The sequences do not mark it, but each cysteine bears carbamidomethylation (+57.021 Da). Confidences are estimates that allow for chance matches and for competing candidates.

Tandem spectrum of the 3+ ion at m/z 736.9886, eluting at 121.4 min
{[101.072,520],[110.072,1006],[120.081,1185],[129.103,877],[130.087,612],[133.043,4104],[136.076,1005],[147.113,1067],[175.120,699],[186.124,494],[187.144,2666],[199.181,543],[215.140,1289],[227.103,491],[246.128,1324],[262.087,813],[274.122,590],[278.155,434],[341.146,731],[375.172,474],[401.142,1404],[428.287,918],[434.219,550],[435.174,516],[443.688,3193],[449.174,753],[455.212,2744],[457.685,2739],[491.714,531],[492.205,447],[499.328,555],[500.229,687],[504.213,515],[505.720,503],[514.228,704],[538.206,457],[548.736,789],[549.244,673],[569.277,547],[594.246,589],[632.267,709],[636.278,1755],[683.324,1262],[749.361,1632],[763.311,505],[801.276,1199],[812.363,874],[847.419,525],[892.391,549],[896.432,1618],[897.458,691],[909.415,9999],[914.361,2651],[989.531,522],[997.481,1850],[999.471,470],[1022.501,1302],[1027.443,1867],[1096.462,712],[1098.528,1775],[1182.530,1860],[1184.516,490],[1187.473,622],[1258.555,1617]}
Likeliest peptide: NM(+15.99)QHCNLLCLPENYQMK
Confidence: 90%
PTMs: oxidation on M2; Calculated mass: 2207.9584 Da; Share of listed intensity explained: 61%; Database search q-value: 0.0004; Residues whose order the peaks leave open: N1-M2, Q3-N6, Y14-Q15
Matched peaks: 101.072 [immonium Q] | 110.072 [immonium H] | 129.103 [y1-18] | 130.087 [y1-17] | 133.043 [immonium C(cam)] | 136.076 [immonium Y] | 147.113 [y1] | 227.103 [PE internal] | 246.128 [LC-28 internal] | 262.087 [b2] | 274.122 [LC internal] | 278.155 [y2] | 341.146 [PEN internal] | 401.142 [b6(2+)] | 449.174 [b7-17(2+)] | 455.212 [y7(2+)] | 457.685 [b7(2+)] | 504.213 [PENY internal] | 505.720 [b8-17(2+)] | 514.228 [b8(2+)] | 569.277 [y4] | 594.246 [b9(2+)] | 632.267 [PENYQ internal] | 683.324 [y5] | 763.311 [PENYQM internal] | 801.276 [b6] | 812.363 [y6] | 892.391 [y7-17] | 909.415 [y7] | 914.361 [b7] | 1022.501 [y8] | 1027.443 [b8] | 1182.530 [y9] | 1187.473 [b9]

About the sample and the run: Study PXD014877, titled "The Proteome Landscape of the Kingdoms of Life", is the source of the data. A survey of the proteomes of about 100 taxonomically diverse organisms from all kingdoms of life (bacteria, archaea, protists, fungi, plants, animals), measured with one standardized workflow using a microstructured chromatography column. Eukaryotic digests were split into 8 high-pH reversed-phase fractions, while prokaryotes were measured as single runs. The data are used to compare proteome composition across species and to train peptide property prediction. Sample conditions: organism: Gallus gallus; fraction: high-pH fraction 7. For digestion, trypsin was used. Fragment spectra were generated by HCD and measured on Q Exactive.